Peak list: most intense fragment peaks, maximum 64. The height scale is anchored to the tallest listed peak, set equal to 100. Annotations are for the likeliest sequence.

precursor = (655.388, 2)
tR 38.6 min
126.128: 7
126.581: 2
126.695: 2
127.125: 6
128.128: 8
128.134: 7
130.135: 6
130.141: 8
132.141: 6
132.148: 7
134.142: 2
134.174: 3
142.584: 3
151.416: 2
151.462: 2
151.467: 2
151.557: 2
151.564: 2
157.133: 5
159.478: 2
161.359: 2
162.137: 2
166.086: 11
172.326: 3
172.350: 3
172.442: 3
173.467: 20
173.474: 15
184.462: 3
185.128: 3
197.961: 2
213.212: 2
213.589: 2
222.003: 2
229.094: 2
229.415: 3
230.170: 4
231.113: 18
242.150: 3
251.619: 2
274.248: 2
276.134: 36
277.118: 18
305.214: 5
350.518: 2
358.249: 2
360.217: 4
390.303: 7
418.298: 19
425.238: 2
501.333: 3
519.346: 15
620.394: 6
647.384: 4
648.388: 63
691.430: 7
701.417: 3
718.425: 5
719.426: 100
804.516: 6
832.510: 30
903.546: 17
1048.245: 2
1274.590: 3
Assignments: 157.13 [int(AL-CO)]; 166.09 [y1]; 185.13 [int(AL)]; 242.15 [int(IQ)]; 276.13 [y2-H2O]; 277.12 [y2-NH3]; 305.21 [intact tag]; 390.30 [a1]; 418.30 [b1]; 501.33 [b2-H2O]; 519.35 [b2]; 620.39 [a3]; 648.39 [b3]; 691.43 [a4]; 701.42 [b4-H2O]; 719.43 [b4]; 804.52 [a5]; 832.51 [b5]; 903.55 [b6]
Assignment: (itraq8)-LTEALAIQF - 99%
Formula: C54[13C]7H100N13[15N]O17
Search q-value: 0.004
Source protein: Elongation factor 1-gamma 2 (TEF4, P36008)
Neutral mass: 1308.761 Da
Cleavage: one end was not made by the enzyme

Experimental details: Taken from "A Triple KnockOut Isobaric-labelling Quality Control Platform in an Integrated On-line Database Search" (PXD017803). Species of origin: Saccharomyces cerevisiae. Digestion protease: trypsin. The technique used to fragment the peptides was HCD.